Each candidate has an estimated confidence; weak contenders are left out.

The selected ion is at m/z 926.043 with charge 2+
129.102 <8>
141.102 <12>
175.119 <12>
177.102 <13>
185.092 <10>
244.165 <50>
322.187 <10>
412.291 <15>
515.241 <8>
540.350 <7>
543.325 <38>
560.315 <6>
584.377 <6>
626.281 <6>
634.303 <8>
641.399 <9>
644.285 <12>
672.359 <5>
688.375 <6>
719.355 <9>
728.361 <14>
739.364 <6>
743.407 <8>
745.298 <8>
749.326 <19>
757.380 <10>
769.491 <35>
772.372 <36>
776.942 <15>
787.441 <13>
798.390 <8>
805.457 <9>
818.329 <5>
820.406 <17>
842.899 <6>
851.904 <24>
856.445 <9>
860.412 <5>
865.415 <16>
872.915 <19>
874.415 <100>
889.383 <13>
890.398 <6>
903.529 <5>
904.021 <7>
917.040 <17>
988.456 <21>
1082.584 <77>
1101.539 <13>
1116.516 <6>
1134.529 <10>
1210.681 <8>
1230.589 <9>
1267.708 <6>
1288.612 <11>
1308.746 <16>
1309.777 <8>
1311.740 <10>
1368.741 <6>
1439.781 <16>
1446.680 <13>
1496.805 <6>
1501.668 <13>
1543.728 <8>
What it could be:
1) K[Carbamidomethyl]LIGATKPLEAEPGTIR (less likely)
2) KLIGATK[Carbamidomethyl]PLEAEPGTIR (less likely)
3) [Carbamidomethyl]-KLIGATKPLEAEPGTIR (less likely)
The site of the modification is ambiguous.
Annotation for the first candidate:
175.119  y1
412.291  b3
540.350  b5
543.325  y5
641.399  b6
672.359  y6
743.407  y7
769.491  b7
776.942  y15++
917.040  precursor-H2O++
1082.584  y10
1210.681  y11
1308.746  b12
1311.740  y12
1439.781  y14

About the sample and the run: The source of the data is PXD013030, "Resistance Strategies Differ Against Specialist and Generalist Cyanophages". Recorded for this sample: organism: Synechococcus; treatment: cyanophage infection. The protein sample was treated with trypsin for digestion. Mass spectrometer: Q Exactive. Fragmentation method: HCD.